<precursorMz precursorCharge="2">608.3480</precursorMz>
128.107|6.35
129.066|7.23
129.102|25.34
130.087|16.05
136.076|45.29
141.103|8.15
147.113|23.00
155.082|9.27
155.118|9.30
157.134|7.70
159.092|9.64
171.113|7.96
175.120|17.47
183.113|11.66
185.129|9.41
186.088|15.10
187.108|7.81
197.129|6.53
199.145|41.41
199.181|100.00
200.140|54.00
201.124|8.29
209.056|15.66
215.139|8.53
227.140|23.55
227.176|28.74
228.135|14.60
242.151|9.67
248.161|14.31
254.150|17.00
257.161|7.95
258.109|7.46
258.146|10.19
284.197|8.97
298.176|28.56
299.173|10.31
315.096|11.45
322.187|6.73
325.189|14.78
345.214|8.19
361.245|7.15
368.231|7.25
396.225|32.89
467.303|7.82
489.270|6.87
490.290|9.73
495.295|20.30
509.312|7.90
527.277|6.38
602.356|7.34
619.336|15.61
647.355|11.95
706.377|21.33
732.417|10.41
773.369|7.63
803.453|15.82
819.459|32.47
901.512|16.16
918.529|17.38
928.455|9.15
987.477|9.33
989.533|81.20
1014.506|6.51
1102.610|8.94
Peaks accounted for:
y(1) +K: 147.11
y(2) +T: 248.16
y(3) +L: 361.25
y(4) +E: 490.29
y(5) +E: 619.34
y(6) +L: 732.42
y(7) +A: 803.45
y(10) +LGE: 1102.61
b(2) +LL: 227.18
b(3) +G: 284.20
y(1)-H2O: 129.10
y(1)-NH3: 130.09
a(2): 199.18
int. GEA: 258.11
Best match: LLGEALEELTK
Conf.: confident, 99%
Modifications: none; Elemental formula: C54H94N12O19; Precursor error: +4.6 ppm; Share of listed intensity explained: 27%; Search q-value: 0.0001; Observed mass: 1214.681 Da

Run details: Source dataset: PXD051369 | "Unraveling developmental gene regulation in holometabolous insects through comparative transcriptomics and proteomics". Origin (species): Bombyx mori. The digestion used trypsin. MS2 spectra: HCD, acquired on Orbitrap Exploris 480.